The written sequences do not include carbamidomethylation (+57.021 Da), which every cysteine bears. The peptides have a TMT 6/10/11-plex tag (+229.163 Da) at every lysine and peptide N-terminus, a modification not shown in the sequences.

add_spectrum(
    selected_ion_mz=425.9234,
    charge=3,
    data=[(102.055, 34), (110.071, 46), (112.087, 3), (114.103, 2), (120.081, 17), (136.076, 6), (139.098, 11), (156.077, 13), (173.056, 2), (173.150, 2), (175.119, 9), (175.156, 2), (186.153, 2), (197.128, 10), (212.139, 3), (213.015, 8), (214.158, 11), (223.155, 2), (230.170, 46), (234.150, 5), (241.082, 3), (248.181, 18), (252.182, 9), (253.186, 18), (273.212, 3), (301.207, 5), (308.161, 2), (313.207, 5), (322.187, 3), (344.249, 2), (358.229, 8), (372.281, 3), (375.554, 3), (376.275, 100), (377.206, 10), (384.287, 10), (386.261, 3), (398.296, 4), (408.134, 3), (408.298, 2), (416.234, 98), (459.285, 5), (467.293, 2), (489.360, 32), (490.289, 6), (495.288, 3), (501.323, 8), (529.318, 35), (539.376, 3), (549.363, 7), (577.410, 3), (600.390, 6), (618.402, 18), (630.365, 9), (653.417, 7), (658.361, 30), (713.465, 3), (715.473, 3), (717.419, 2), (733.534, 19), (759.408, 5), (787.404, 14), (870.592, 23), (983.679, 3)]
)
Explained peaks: [(376.275, "y1 +K"), (489.360, "y2 +I"), (618.402, "y3 +E"), (301.207, "b1 +A"), (416.234, "b2 +D"), (529.318, "b3 +I"), (658.361, "b4 +E"), (787.404, "b5 +E"), (600.390, "y3-H2O"), (273.212, "a1"), (501.323, "a3"), (630.365, "a4"), (759.408, "a5"), (102.055, "imm. E"), (230.170, "whole tag")]
Putative peptide: ADIEEIK, confident
Modified residues: only the fixed ones | Elemental formula: C51[13C]8H100N10[15N]2O18 | Precursor mass error: -0.3 ppm | Cleavages seen: 6 of 6 | Source protein: Nucleobindin-2 (NUCB2, P80303) | Organism: Homo sapiens

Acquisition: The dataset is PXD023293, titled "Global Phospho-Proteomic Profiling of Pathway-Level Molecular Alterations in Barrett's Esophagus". The sample material stems from Homo sapiens. Sample details: material: esophageal biopsy; multiplexed: Barrett's esophagus, paired adjacent normal and non-Barrett's control biopsies. Enzyme: trypsin. Instrument | Q Exactive HF-X. Note that fragments of known charge are reported as if singly charged.